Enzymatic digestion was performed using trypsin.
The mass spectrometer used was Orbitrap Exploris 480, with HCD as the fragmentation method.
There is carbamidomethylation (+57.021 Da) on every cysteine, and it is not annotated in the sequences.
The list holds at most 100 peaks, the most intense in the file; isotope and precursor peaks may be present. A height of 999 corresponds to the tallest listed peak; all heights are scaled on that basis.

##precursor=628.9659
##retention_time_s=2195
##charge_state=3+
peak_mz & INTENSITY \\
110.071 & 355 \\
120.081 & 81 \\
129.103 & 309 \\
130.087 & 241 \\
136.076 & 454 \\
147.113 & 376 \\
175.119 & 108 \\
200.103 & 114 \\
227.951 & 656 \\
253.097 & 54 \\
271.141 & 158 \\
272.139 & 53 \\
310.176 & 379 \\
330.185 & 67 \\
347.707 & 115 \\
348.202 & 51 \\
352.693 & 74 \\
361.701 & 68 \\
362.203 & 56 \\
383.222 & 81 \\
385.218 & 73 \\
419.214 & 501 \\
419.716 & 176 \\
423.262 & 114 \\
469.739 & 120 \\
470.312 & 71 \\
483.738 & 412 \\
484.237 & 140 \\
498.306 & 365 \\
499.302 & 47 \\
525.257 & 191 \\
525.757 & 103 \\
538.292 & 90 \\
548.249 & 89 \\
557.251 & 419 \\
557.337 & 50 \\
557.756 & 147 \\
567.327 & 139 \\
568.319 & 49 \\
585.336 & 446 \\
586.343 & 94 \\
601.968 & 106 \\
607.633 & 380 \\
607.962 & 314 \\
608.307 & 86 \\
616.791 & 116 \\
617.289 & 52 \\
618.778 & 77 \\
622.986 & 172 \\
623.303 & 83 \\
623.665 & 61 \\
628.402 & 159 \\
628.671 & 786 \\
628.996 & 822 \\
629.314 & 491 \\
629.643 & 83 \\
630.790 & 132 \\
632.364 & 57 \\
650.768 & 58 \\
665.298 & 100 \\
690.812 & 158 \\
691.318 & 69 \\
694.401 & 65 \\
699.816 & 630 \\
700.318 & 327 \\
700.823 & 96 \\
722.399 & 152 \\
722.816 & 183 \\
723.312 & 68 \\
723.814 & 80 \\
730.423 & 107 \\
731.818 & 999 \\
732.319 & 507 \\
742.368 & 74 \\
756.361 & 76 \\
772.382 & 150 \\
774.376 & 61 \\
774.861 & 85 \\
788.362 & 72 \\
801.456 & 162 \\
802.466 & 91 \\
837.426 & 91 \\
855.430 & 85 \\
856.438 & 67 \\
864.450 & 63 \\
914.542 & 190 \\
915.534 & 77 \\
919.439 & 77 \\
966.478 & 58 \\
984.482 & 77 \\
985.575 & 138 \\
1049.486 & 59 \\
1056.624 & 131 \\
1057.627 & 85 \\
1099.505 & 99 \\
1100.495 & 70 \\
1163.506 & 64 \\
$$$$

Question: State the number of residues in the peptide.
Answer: 15 residues.

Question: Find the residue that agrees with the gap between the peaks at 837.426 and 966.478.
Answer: Gap: 129.052 | Match: glutamate (E) | Residue mass: 129.043

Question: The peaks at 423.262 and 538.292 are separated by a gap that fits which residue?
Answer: The separation is 115.030, consistent with aspartate (D) at residue mass 115.027.

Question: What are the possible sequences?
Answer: RDLISHDEM(ox)FSDIYK, 99%

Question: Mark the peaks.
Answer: 110.071 = imm H, 120.081 = imm F, 129.103 = y1-18, 130.087 = y1-17, 136.076 = imm Y, 147.113 = y1, 272.139 = b2, 310.176 = y2, 352.693 = b6-18^2, 361.701 = b6^2, 362.203 = b6^2 isotope, 385.218 = b3, 419.214 = b7^2, 419.716 = b7^2 isotope, 423.262 = y3, 470.312 = a4, 483.738 = b8^2, 484.237 = b8^2 isotope, 498.306 = b4, 538.292 = y4, 548.249 = b9-18^2, 557.251 = b9^2, 557.756 = b9^2 isotope, 567.327 = b5-18, 568.319 = b5-17, 585.336 = b5, 586.343 = b5 isotope, 607.633 = prec-64^3, 607.962 = prec-64^3 isotope, 608.307 = y5-17, 623.303 = prec-17^3, 630.790 = b10^2, 650.768 = y10^2, 665.298 = b11-18^2, 694.401 = a6, 722.399 = b6, 722.816 = b12-18^2, 723.312 = b12-18^2 isotope, 723.814 = b12-18^2 2nd isotope, 731.818 = b12^2, 732.319 = b12^2 isotope, 772.382 = y6, 788.362 = b13^2, 837.426 = b7, 855.430 = y7-64, 856.438 = y7-64 isotope, 919.439 = y7, 966.478 = b8, 1099.505 = y9-64, 1163.506 = y9

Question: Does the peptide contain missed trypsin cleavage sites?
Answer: After R1; 1 in total.

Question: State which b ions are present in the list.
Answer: b2, b3, b4, b5, b6, b7, b8, b9, b10, b12 and b13.

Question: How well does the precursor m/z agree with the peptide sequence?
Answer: The computed m/z is 628.9647; the error is therefore +1.9 ppm.